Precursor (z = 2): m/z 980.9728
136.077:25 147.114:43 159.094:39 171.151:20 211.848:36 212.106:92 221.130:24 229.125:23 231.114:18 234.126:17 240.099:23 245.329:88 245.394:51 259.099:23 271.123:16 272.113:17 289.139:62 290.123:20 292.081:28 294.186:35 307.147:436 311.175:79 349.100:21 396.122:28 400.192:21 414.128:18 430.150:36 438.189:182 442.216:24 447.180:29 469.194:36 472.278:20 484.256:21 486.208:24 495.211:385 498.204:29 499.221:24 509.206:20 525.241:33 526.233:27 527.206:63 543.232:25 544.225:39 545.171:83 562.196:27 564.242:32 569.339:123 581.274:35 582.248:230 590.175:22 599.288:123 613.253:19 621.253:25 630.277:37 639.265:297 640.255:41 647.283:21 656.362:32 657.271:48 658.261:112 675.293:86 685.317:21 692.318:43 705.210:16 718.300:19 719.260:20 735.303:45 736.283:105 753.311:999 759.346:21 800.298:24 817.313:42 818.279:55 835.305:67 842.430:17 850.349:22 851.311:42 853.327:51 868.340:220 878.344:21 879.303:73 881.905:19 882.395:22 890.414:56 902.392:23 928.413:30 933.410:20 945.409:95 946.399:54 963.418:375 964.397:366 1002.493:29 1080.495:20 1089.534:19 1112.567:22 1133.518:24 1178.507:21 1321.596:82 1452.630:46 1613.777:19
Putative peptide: VVPNVMGMMC(+57.02)WSPPLDK, fair
Precursor neutral mass: 1959.931 Da
Assigned peaks: y1 at 147.114 | imm(W) at 159.094 | a2 at 171.151 | y4 at 472.278 | y5 at 569.339 | y6 at 656.362 | y12-NH3^2 at 718.300 | y7 at 842.430 | y15^2 at 881.905 | y8 at 1002.493 | y9 at 1133.518 | y11 at 1321.596 | y12 at 1452.630

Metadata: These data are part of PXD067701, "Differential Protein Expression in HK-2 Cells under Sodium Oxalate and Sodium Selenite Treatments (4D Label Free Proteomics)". Biological source: Homo sapiens. Conditions of this sample: strain: HK-2; material: cells. Peptides were produced with trypsin as the protease. Acquisition details: instrument Q Exactive, fragmentation HCD.